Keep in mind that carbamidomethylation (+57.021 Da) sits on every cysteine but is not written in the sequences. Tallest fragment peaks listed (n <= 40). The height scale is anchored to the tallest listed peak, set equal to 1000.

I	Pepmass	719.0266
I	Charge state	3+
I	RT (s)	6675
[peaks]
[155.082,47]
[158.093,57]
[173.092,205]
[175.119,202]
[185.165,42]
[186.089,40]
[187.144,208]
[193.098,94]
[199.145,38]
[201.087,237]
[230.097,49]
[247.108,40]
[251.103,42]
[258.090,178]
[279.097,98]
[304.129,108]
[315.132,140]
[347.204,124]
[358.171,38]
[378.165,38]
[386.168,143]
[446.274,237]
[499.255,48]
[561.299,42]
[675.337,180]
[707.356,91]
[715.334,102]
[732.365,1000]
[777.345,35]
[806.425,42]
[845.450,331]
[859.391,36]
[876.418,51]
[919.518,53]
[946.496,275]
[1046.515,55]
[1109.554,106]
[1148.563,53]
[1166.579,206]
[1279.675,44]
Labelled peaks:
175.119 → y1
347.204 → y3
446.274 → y4
561.299 → y5
675.337 → y6
732.365 → y7
845.450 → y8
946.496 → y9
1109.554 → y10
1166.579 → y11
1279.675 → y12
201.087 → b2
315.132 → b3
386.168 → b4
499.255 → b5
777.345 → b7
876.418 → b8
1046.515 → b10
158.093 → y1-NH3
715.334 → y7-NH3
358.171 → y7-NH3^2
1148.563 → y11-H2O
859.391 → b8-NH3
173.092 → a2
186.089 → int. NA
251.103 → int. DY-CO
279.097 → int. DY
378.165 → int. DYV
Best hit: AENALDYVLGYTIGNDVTAR - 0.99
Precursor mass error: -0.6 ppm
Explained intensity: 81%
Bond coverage: 16 of 19
Measured neutral mass: 2154.058 Da
Residues the ladder does not order: A1-E2, D6-Y7, T18-A19

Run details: Taxon: Microbacterium sp. Experimental condition: strain: HG3. Peptides were produced with trypsin as the protease. Acquisition instrument: Q Exactive HF.